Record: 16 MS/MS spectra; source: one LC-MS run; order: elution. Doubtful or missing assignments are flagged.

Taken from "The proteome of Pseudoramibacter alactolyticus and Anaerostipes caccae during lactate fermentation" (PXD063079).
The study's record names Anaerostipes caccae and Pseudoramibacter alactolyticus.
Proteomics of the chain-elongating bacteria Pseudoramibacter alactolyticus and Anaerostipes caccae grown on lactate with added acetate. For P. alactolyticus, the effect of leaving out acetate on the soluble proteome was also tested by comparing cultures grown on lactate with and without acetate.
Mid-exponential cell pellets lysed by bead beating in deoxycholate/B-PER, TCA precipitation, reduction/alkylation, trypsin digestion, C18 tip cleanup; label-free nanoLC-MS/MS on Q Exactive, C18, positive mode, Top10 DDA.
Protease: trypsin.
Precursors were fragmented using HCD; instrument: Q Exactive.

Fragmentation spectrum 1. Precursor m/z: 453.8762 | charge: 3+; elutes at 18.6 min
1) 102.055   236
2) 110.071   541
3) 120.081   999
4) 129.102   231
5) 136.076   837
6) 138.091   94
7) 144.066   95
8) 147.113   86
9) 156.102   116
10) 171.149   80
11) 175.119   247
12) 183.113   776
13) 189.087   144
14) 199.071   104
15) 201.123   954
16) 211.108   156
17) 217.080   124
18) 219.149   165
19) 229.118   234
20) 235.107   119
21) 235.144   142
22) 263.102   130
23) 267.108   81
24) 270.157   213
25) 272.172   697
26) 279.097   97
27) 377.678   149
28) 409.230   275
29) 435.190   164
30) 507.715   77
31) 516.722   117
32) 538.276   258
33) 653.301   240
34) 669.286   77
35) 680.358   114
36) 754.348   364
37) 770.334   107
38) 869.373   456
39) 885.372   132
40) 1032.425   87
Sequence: unassigned

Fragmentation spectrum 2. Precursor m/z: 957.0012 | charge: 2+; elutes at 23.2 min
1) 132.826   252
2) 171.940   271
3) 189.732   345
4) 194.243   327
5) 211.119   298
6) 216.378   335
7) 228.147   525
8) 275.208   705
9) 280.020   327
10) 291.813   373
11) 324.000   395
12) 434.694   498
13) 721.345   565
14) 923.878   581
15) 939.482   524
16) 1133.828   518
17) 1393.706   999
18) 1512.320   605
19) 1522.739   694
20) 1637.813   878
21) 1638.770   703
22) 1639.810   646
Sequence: ARPHLIFNELSDEDKK via the M+1 peak
P(correct): 50%
Competing matches: anything else, 50%
Assigned peaks: b12+ = 1393.71 | b14+ = 1637.81 | y2+ = 275.21 | b13+ = 1522.74 | y6+ = 721.35 | b2+ = 228.15 | b2-NH3+ = 211.12

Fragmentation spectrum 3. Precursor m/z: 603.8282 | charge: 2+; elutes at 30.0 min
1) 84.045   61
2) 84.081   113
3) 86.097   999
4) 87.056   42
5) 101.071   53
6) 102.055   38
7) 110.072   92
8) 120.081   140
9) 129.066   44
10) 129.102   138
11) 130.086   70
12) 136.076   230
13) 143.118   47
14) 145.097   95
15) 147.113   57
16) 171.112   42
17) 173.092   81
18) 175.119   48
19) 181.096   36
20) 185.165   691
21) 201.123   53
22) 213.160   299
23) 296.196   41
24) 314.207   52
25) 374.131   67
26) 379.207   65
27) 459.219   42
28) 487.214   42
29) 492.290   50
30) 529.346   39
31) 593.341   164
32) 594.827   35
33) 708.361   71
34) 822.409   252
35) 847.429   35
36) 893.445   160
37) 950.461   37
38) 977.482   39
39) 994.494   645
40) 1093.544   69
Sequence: IVTANN[Deamidated]TIGRF
P(correct): 95%
Competing matches: none
Formula: C53H87N15O17 | Precursor mass error: +1.2 ppm | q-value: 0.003
Assigned peaks: immonium L/I = 86.10 | a2+ = 185.17 | y9+ = 994.49 | b2+ = 213.16 | y7+ = 822.41 | y5+ = 593.34 | y8+ = 893.45 | immonium F = 120.08 | int(TA-CO) = 145.10 | int(TA) = 173.09 | y6+ = 708.36 | y3+ = 379.21 | int(VT) = 201.12 | b3+ = 314.21 | y4+ = 492.29 | int(IG-CO) = 143.12 | int(IG) = 171.11 | immonium N = 87.06 | b3-H2O+ = 296.20 | prec-H2O++ = 594.83

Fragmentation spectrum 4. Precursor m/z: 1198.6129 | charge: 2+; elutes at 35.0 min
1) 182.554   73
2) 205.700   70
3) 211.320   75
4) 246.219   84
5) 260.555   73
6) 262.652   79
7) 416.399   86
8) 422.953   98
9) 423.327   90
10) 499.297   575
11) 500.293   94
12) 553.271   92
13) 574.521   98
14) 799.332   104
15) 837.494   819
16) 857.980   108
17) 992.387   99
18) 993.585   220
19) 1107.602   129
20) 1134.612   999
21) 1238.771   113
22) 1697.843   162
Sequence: GAGVQGTQN[Deamidated]GSVSC[Carbamidomethyl]VGVPAAVPGGIR
P(correct): 35%
Competing matches: GAGVQGTQNGSVSC[Carbamidomethyl]VGVPAAVPGGIR via the M+1 peak, 25%; anything else, 40%
Deamidation and a 13C precursor both add about 1 Da.
Assigned peaks for the leading candidate: y9+ = 837.49 | y5+ = 499.30 | y11+ = 993.59 | y18+ = 1697.84 | b7-H2O+ = 553.27

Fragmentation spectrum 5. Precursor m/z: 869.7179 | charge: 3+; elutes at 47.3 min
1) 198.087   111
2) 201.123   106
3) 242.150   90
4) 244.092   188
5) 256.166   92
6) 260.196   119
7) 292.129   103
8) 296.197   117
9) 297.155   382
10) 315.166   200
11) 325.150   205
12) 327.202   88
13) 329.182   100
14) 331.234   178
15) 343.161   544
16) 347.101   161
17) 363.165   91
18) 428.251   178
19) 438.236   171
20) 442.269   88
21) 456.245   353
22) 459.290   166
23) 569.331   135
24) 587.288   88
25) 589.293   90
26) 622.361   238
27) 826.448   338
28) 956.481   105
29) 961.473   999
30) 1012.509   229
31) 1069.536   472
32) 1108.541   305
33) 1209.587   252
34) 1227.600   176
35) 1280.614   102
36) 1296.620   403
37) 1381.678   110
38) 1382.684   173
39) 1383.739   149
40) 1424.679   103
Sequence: EGGVIIMC[Carbamidomethyl]ADC[Carbamidomethyl]GDGTGGEGFYQALK via the M+2 peak
P(correct): 99%
Competing matches: none
Formula: C109H169N29O39S3 | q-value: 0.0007
Assigned peaks: b4+ = 343.16 | y10+ = 1069.54 | b5+ = 456.25 | y7+ = 826.45 | y12-H2O+ = 1209.59 | y5+ = 622.36 | y9+ = 1012.51 | b4-H2O+ = 325.15 | a4+ = 315.17 | b3+ = 244.09 | a5+ = 428.25 | y3+ = 331.23 | y12+ = 1227.60 | b5-H2O+ = 438.24 | y4+ = 459.29 | int(C[Carbamidomethyl]AD) = 347.10 | b6+ = 569.33 | y2+ = 260.20 | int(YQ) = 292.13 | int(YQA) = 363.17 | int(GGVI) = 327.20 | y4-NH3+ = 442.27

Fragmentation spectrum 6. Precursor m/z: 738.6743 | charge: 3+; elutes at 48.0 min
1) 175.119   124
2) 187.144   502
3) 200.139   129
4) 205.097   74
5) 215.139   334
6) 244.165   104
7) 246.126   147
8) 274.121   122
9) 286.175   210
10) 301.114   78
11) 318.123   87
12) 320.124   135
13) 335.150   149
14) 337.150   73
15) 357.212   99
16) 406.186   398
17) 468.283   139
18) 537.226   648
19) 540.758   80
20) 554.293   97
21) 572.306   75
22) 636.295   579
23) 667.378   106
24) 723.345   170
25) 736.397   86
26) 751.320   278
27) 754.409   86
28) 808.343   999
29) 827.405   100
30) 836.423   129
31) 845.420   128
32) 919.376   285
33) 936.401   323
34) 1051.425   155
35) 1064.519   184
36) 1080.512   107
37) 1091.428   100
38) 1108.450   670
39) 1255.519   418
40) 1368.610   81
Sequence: TLAAQSLC[Carbamidomethyl]IFGDQGDVMAC[Carbamidomethyl]R via the M+1 peak
P(correct): 99%
Competing matches: none
Formula: C91H149N27O31S3 | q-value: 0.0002
Assigned peaks: y7+ = 808.34 | y10+ = 1108.45 | y4+ = 537.23 | y5+ = 636.30 | a2+ = 187.14 | y11+ = 1255.52 | y3+ = 406.19 | b2+ = 215.14 | y8+ = 936.40 | y8-NH3+ = 919.38 | y6+ = 751.32 | b3+ = 286.18 | y9+ = 1051.43 | y2+ = 335.15 | int(LC[Carbamidomethyl]-CO) = 246.13 | int(FGD) = 320.12 | b8+ = 845.42 | y1+ = 175.12 | int(LC[Carbamidomethyl]) = 274.12 | b7-H2O+ = 667.38 | y10-NH3+ = 1091.43 | b8-H2O+ = 827.41 | b4+ = 357.21 | b6-H2O+ = 554.29 | y2-NH3+ = 318.12 | y12+ = 1368.61 | int(GDQ) = 301.11 | b6+ = 572.31 | int(FG) = 205.10

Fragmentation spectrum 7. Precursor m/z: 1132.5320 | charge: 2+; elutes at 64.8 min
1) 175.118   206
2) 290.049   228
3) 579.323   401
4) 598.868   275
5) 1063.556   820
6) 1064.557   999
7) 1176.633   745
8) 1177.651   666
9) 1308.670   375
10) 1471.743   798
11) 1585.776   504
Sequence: MNGPDFNYM[Oxidation]LGQAIDQIYR via the M+2 peak
P(correct): 35%
Competing matches: M[Oxidation]NGPDFNYMLGQAIDQIYR via the M+2 peak, 15%; anything else, 50%
The site of the modification is ambiguous.
Assigned peaks for the leading candidate: y9+ 13C = 1064.56 | y9+ = 1063.56 | y10+ = 1176.63 | y4+ = 579.32 | y1+ = 175.12

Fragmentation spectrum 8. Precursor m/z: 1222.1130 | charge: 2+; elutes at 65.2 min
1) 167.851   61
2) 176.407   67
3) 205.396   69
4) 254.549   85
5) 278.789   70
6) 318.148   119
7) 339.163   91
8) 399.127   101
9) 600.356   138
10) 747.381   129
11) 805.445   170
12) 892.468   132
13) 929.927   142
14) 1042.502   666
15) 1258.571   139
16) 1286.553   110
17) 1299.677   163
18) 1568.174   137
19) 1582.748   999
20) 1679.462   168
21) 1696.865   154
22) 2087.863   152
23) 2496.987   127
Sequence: TNTLGIM[Oxidation]IPNITDPFYTEMVR via the M+1 peak
P(correct): 60%
Competing matches: anything else, 40%
Assigned peaks: y13+ = 1582.75 | y8+ = 1042.50 | y10+ = 1258.57 | b7+ = 747.38 | int(GIM[Oxidation]) = 318.15

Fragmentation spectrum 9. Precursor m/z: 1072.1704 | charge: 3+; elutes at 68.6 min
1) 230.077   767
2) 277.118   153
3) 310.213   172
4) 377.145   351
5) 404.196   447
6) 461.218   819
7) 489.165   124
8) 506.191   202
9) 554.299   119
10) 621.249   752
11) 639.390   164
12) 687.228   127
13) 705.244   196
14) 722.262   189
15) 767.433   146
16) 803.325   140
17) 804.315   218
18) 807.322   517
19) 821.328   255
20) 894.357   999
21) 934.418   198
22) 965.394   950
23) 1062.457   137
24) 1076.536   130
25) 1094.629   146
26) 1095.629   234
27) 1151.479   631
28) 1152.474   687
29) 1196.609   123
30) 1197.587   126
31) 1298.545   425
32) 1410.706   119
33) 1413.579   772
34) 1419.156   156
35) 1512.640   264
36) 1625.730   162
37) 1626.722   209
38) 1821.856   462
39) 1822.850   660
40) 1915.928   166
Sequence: DNFESEVLQSNKPVLVDFWASWC[Carbamidomethyl]GPC[Carbamidomethyl]K via the M+2 peak
P(correct): 80%
Competing matches: DNFESEVLQSN[Deamidated]KPVLVDFWASWC[Carbamidomethyl]GPC[Carbamidomethyl]K via the M+1 peak, 15%
Deamidation and a 13C precursor both add about 1 Da.
Assigned peaks for the leading candidate: y7+ = 894.36 | y8+ = 965.39 | y4+ = 461.22 | y11+ = 1413.58 | b2+ = 230.08 | y5+ = 621.25 | y9+ 13C = 1152.47 | y15+ 13C = 1822.85 | y9+ = 1151.48 | y6+ = 807.32 | y15+ = 1821.86 | y3+ = 404.20 | y10+ = 1298.55 | b3+ = 377.15 | y12+ = 1512.64 | b7+ = 821.33 | b7-NH3+ = 804.32 | y13+ 13C = 1626.72 | b4+ = 506.19 | b8+ = 934.42 | b6-NH3+ = 705.24 | b6+ = 722.26 | int(PVL) = 310.21 | y13+ = 1625.73 | int(FE) = 277.12 | b7-H2O+ = 803.33 | b9+ = 1062.46 | b4-NH3+ = 489.17

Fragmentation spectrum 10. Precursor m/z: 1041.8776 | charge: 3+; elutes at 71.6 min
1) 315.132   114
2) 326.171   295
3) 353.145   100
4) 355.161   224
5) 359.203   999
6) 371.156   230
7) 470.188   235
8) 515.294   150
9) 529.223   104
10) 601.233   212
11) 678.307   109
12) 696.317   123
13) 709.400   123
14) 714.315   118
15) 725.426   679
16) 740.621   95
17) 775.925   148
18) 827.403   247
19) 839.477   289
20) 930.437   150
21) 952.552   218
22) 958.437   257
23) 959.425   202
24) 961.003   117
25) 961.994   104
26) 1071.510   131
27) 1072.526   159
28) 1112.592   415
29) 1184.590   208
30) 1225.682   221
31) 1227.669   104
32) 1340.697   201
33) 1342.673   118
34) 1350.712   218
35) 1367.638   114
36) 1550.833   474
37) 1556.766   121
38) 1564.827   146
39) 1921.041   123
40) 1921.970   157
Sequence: ILPQEDMPFLP[Oxidation]DGTPLDIC[Carbamidomethyl]LNPLGVPSR via the M+3 peak
P(correct): 50%
Competing matches: ILPQEDM[Oxidation]PFLPDGTPLDIC[Carbamidomethyl]LNPLGVPSR via the M+3 peak, 20%; ILPQEDMP[Oxidation]FLPDGTPLDIC[Carbamidomethyl]LNPLGVPSR via the M+3 peak, 20%
The site of the modification is ambiguous.
Assigned peaks for the leading candidate: y3+ = 359.20 | y7+ = 725.43 | y14+ = 1550.83 | y10+ = 1112.59 | int(PLD) = 326.17 | y8+ = 839.48 | b7+ = 827.40 | int(PQED) = 470.19 | int(DGTP) = 371.16 | int(PQE) = 355.16 | y11+ = 1225.68 | y9+ = 952.55 | b10+ = 1184.59 | y12+ = 1340.70 | y5+ = 515.29 | y14++ = 775.93 | b9+ = 1071.51

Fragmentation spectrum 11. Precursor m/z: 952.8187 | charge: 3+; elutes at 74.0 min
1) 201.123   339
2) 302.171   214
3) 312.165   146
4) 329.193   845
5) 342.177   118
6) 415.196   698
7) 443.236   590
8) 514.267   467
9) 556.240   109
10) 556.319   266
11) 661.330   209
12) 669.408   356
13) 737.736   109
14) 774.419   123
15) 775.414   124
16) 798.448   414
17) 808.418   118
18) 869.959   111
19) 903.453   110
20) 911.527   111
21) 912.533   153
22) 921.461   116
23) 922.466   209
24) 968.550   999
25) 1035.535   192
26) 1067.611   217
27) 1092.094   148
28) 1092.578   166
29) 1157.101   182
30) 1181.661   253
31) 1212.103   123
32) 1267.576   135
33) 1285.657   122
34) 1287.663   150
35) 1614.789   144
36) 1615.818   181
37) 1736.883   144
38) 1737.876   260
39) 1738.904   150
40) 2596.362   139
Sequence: DLWVFIETNPDGSAQNVGLELLNPGR via the M+2 peak
P(correct): 90%
Competing matches: DLWVFIETN[Deamidated]PDGSAQNVGLELLNPGR via the M+1 peak, 10%
Deamidation and a 13C precursor both add about 1 Da.
Formula: C127H196N34O41 | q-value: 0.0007
Assigned peaks for the leading candidate: y9+ = 968.55 | y3+ = 329.19 | b3+ = 415.20 | y4+ = 443.24 | b4+ = 514.27 | y7+ = 798.45 | y6+ = 669.41 | a2+ = 201.12 | y5+ = 556.32 | y17+ 13C = 1737.88 | y11+ = 1181.66 | y10+ = 1067.61 | b5+ = 661.33 | y8+ 13C = 912.53 | y3-NH3+ = 312.17 | y17+ = 1736.88 | b6+ = 774.42 | y23-NH3++ = 1212.10 | int(QNV) = 342.18 | y8+ = 911.53 | b7+ = 903.45

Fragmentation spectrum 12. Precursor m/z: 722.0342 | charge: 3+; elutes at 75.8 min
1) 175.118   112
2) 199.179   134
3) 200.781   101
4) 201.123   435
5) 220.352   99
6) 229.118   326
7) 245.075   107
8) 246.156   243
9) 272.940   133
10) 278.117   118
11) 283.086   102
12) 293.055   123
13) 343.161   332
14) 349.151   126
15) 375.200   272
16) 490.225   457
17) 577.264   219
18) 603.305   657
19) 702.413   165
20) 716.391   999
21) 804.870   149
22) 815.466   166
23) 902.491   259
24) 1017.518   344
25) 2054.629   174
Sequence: DLNYAIIDEVDSVLIDEAR via the M+1 peak
P(correct): 99%
Competing matches: none
Formula: C94H151N23O35 | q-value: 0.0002
Assigned peaks: y6+ = 716.39 | y5+ = 603.31 | y4+ = 490.23 | a2+ = 201.12 | y9+ = 1017.52 | b3+ = 343.16 | b2+ = 229.12 | y3+ = 375.20 | y8+ = 902.49 | y2+ = 246.16 | b5+ = 577.26 | y7+ = 815.47 | int(NYA) = 349.15 | y1+ = 175.12 | int(DE) = 245.08

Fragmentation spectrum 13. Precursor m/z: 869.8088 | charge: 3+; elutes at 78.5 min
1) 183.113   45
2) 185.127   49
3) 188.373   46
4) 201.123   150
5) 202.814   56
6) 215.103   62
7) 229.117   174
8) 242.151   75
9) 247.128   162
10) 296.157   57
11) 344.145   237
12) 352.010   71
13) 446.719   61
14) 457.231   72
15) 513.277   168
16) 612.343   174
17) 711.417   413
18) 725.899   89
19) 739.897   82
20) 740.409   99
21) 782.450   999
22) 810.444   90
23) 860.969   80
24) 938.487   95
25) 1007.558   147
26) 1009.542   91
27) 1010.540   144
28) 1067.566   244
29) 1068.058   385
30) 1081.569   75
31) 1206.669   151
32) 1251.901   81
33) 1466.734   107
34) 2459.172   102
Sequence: RLQDVVAPQKEDVLQAIDDLLDL via the M+1 peak
P(correct): 55%
Competing matches: RLQDVVAPQKEDVLQ[Deamidated]AIDDLLDL, 35%
Deamidation and a 13C precursor both add about 1 Da.
Assigned peaks for the leading candidate: b7+ = 782.45 | b6+ = 711.42 | b19++ 13C = 1068.06 | b19++ = 1067.57 | int(EDV) = 344.15 | b5+ = 612.34 | y2-H2O+ = 229.12 | b4+ = 513.28 | y2+ = 247.13 | b9+ = 1007.56 | b13++ = 739.90 | int(LQ) = 242.15 | int(EDVL) = 457.23 | int(DV) = 215.10 | int(AI) = 185.13

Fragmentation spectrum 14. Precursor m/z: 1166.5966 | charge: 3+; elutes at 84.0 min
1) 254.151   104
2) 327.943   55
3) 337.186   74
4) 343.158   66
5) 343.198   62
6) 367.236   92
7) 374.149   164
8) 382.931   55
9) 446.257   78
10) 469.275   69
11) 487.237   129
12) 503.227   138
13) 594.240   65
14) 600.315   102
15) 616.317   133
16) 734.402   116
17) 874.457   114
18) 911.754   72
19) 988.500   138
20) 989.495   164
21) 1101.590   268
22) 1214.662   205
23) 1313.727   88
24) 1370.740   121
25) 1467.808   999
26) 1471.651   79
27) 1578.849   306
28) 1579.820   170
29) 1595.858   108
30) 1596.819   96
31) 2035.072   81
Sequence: M[Oxidation]NQIISYDLDNYTVTIQPGVLLNDLAEDALK via the M+2 peak
P(correct): 85%
Competing matches: anything else, 15%
Formula: C154H247N37O53S | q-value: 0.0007
Assigned peaks: y14+ = 1467.81 | y15-NH3+ = 1578.85 | y10+ = 1101.59 | y11+ = 1214.66 | y9+ 13C = 989.50 | b4+ = 503.23 | y9+ = 988.50 | b5+ = 616.32 | y13+ = 1370.74 | y14++ = 734.40 | y8+ = 874.46 | y15+ = 1595.86 | int(PGV) = 254.15 | int(PGVL) = 367.24 | y12+ = 1313.73 | y4+ = 446.26 | int(NQII) = 469.28 | int(LDN) = 343.16 | int(TIQ) = 343.20

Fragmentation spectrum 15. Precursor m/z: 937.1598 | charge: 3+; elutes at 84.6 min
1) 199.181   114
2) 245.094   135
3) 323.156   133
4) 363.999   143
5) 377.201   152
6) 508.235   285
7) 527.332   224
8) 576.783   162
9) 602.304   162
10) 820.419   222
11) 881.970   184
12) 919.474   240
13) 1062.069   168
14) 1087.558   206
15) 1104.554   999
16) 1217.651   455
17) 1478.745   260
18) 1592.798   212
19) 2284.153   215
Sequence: EILGVHIIGEEAC[Carbamidomethyl]GLLGQVQALMAMR via the M+1 peak
P(correct): 90%
Competing matches: none
Formula: C121H206N34O36S3 | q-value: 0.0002
Assigned peaks: y10+ = 1104.55 | y11+ = 1217.65 | y4+ = 508.24 | b14+ = 1478.75 | y8+ = 919.47 | y7+ = 820.42 | y10-NH3+ = 1087.56 | y3+ = 377.20

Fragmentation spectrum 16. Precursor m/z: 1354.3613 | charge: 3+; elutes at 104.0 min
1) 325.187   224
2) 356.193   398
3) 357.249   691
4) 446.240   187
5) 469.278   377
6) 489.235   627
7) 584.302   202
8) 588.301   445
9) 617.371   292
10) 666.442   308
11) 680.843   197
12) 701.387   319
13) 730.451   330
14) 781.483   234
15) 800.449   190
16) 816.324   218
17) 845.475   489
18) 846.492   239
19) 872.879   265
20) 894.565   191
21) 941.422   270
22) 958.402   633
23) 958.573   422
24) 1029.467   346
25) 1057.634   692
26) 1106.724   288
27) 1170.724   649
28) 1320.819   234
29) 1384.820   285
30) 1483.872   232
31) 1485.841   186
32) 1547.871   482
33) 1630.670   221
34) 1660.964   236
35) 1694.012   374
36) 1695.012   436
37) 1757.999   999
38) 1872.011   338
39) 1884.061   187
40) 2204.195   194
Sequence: IQNIDC[Carbamidomethyl]DVAN[Deamidated]DGEEGLLFALNPIYDVIVLDIM[Oxidation]LPLK via the M+1 peak
P(correct): 45%
Competing matches: IQNIDC[Carbamidomethyl]DVANDGEEGLLFALNPIYDVIVLDIM[Oxidation]LPLK via the M+2 peak, 30%; IQNIDC[Carbamidomethyl]DVANDGEEGLLFALN[Deamidated]PIYDVIVLDIM[Oxidation]LPLK via the M+1 peak, 15%
Deamidation and a 13C precursor both add about 1 Da.
Assigned peaks for the leading candidate: y15+ = 1758.00 | y9+ = 1057.63 | y3+ = 357.25 | y10+ = 1170.72 | int(PIYD) = 489.24 | y7+ = 845.48 | y13+ = 1547.87 | int(PIYDV) = 588.30 | y15-CH4SO+ 13C = 1695.01 | y8+ = 958.57 | b3+ = 356.19 | b4+ = 469.28 | y15-CH4SO+ = 1694.01 | b9+ = 1029.47 | y6+ = 730.45 | int(PIYDVI) = 701.39 | y5+ = 617.37 | y10-CH4SO+ = 1106.72 | y12+ = 1384.82 | b8-NH3+ = 941.42 | y14+ = 1660.96 | y7-CH4SO+ = 781.48 | y12-CH4SO+ = 1320.82 | y13-CH4SO+ = 1483.87 | int(LNP) = 325.19 | b5+ = 584.30 | y8-CH4SO+ = 894.57 | int(FALN) = 446.24